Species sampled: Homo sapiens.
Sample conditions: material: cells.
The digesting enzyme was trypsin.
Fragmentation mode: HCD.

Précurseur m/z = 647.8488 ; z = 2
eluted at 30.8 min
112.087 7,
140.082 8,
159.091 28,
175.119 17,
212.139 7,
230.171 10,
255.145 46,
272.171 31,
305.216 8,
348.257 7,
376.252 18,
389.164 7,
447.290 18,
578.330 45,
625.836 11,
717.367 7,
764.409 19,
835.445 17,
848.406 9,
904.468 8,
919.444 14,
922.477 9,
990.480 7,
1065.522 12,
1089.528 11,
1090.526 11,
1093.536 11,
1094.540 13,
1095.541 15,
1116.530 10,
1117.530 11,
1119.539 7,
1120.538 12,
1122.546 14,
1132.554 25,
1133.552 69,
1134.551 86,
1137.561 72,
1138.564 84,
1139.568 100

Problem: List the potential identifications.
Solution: (+304.21)-AAMWASTPR, confident, 99%

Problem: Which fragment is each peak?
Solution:
112.087 immonium R-17
159.091 immonium W
175.119 y1
255.145 y2-17
272.171 y2
305.216 whole tag
348.257 a1
376.252 b1
389.164 AMW internal
447.290 b2
578.330 b3
717.367 y6
764.409 b4
835.445 b5
848.406 y7
904.468 b6-18
919.444 y8
922.477 b6

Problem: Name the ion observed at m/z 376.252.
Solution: The signal at m/z 376.252 corresponds to b1, namely the first residue (A), charge 1+.

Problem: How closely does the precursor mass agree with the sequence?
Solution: Calculated m/z: 647.8485; error: +0.5 ppm.

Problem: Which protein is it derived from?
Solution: Ribonucleoprotein PTB-binding 1 (RAVER1, Q8IY67), residues 588 to 596.

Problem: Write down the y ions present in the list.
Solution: y1, y2, y6, y7 and y8.